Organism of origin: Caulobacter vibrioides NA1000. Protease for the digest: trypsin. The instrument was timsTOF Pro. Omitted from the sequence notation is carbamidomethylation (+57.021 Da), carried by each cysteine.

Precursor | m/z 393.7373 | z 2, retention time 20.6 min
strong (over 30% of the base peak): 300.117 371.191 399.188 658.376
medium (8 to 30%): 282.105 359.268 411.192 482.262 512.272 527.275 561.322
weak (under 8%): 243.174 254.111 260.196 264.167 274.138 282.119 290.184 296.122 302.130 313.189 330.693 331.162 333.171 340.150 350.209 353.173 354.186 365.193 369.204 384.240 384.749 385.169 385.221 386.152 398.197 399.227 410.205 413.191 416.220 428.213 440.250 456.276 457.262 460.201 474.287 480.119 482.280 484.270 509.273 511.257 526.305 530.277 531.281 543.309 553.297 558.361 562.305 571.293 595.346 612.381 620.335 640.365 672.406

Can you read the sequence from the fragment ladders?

The neutral mass is 785.460 Da for the 2+ precursor at m/z 393.7373.

y ladder, read from the C-terminal end, beginning with water plus a proton (19.018):
y2 260.196: +241.178 = a gap that may be K + L/I (this step gives no order)
y3 359.268: +99.072 = V
y4 474.287: +115.019 = D
y5 561.322: +87.035 = S
y6 658.376: +97.054 = P
From the last y ion to the whole peptide (MH+): 128.09 = K

b ions read from the N-terminal end; the starting point is a proton (1.007):
b ion 313.189: +312.182 = an open gap
b ion 428.213: +115.024 = D
b ion 527.275: +99.062 = V
b ion 640.365: +113.090 = L/I
Last b ion to whole peptide (MH+, less water): 128.09 = K

Spectrum assigned to KPSDVLK (calc. 785.465 Da). The mass differences alone cannot distinguish L from I.

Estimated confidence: very strong
Identified fragments: 658.376 [y6], 399.188 [int(PSDV)], 300.117 [int(PSD)], 561.322 [y5], 527.275 [b5], 411.192 [b4-NH3], 512.272 [int(PSDVL)], 359.268 [y3], 640.365 [b6], 260.196 [y2], 474.287 [y4], 410.205 [b4-H2O], 243.174 [y2-NH3], 457.262 [y4-NH3], 428.213 [b4], 385.221 [parent-NH3++], 509.273 [b5-H2O], 313.189 [b3], 456.276 [y4-H2O], 543.309 [y5-H2O]